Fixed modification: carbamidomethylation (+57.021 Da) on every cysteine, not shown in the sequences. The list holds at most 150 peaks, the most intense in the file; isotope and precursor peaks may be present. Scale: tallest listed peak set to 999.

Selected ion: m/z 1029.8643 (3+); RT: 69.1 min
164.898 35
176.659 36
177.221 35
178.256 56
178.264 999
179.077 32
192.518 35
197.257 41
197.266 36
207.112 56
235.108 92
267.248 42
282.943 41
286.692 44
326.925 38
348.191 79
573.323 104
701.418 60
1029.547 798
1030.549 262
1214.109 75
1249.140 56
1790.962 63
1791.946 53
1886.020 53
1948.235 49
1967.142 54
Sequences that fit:
#1 SFLLMASQYQQPHENDVATLLKPISEK	60%
Observed mass: 3086.571 Da
Identified fragments:
mz,ion
573.323,y5+
235.108,b2+
348.191,b3+
1790.962,y16+
701.418,y6+
207.112,a2+
1249.140,b22-H2O++

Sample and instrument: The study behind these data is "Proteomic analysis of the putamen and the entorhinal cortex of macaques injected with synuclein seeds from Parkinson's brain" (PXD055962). The sample: organism: Papio (baboon). The digest was prepared with trypsin. Tandem mass spectra were obtained on Orbitrap Fusion Lumos by means of HCD fragmentation.